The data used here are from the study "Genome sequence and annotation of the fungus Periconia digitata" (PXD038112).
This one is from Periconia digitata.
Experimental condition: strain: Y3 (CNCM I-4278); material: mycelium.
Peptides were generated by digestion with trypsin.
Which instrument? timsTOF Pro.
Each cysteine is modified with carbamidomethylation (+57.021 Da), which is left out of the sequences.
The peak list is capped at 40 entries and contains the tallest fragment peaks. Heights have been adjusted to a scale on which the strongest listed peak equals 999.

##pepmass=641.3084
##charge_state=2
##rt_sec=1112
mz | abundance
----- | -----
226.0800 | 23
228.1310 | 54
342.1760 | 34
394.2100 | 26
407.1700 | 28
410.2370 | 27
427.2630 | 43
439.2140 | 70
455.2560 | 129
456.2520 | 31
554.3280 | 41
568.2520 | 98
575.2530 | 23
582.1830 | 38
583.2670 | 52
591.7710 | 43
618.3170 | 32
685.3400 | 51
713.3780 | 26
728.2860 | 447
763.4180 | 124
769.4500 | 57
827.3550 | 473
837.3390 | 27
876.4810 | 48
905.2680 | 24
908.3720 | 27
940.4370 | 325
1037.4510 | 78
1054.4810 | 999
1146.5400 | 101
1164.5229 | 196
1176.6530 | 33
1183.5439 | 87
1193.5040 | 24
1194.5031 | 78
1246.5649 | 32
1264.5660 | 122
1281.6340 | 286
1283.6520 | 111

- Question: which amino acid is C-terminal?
  Lysine [K].

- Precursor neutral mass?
  That works out to 1280.602 Da: (m/z − 1.00728) × 2.

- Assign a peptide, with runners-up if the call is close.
  1. VQNLVCEYEK (0.99)

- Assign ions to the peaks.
  1054.4810 is y8; 827.3550 is y6; 728.2860 is y5; 940.4370 is y7; 1164.5229 is y9-H2O; 455.2560 is b4; 568.2520 is y4; 1037.4510 is y8-NH3; 439.2140 is y3; 228.1310 is b2; 583.2670 is y9-NH3++; 427.2630 is a4; 591.7710 is y9++; 554.3280 is b5; 582.1830 is internal-CEYE; 342.1760 is b3